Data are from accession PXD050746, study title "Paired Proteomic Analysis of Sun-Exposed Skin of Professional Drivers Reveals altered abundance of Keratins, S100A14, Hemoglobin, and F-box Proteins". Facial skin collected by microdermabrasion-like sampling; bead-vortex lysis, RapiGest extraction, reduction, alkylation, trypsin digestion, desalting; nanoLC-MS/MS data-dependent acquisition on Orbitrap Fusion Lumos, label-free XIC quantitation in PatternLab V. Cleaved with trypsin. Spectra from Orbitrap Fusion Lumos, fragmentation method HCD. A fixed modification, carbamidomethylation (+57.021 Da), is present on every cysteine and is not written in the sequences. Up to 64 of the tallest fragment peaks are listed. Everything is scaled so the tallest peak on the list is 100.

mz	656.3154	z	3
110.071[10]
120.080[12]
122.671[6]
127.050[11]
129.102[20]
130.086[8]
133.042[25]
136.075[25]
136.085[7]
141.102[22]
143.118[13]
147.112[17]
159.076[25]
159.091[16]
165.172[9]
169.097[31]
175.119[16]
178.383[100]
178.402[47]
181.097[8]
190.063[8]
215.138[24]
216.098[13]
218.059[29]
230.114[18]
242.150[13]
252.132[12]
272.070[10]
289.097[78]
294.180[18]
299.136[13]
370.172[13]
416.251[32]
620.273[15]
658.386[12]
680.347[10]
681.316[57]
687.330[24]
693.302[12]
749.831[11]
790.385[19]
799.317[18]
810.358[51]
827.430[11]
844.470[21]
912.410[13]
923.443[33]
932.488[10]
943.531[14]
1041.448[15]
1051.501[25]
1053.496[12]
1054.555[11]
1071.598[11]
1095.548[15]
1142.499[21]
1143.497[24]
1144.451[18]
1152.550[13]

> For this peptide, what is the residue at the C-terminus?
Lysine [K].

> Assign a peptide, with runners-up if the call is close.
CGAVGYCQGAVWNKPTAK, almost certain

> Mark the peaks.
[(129.102, "y1-H2O"), (130.086, "y1-NH3"), (133.042, "a1"), (136.075, "Imm-Y"), (147.112, "y1"), (159.091, "Imm-W"), (190.063, "a2"), (218.059, "b2"), (289.097, "b3"), (416.251, "y4"), (658.386, "y6"), (680.347, "y12++"), (790.385, "y14++"), (827.430, "y7-NH3"), (844.470, "y7"), (943.531, "y8"), (1054.555, "y10-NH3"), (1071.598, "y10")]

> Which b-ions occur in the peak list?
b2 and b3.

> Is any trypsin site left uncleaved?
None.